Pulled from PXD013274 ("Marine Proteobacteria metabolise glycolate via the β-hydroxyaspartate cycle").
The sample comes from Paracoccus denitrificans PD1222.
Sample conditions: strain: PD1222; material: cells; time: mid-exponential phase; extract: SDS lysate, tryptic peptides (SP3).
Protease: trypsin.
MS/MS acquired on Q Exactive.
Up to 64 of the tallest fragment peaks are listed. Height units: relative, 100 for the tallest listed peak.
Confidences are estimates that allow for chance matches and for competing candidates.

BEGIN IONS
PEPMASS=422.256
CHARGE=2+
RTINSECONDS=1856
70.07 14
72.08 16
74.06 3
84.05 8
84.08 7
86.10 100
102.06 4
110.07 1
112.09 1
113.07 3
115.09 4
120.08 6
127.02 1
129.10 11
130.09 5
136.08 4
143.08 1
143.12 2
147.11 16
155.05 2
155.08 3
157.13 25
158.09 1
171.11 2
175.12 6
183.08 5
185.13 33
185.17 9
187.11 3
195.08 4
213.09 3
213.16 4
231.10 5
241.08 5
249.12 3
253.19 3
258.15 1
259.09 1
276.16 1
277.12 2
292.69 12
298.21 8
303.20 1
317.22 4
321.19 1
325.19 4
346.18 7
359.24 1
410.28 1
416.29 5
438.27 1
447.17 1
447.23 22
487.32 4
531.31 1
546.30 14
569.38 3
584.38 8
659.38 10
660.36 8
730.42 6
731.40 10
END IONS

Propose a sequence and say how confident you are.
1. IALVTGGGR (99%)

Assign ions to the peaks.
  175.12 y1
  346.18 y4
  447.23 y5
  546.30 y6
  659.38 y7
  730.42 y8
  185.13 b2
  298.21 b3
  158.09 y1-NH3
  321.19 y7-H2O(2+)
  157.13 a2
  185.17 int(LV-CO)
  213.16 int(LV)
  258.15 int(VTG)
  72.08 immonium V
  74.06 immonium T
  86.10 immonium L/I
  112.09 immonium R-NH3
Looks chimeric with: LAEDLGVK/2 at m/z 422.74, with y1 147.11, y3 303.20, y4 416.29, y5 531.31, y7 731.40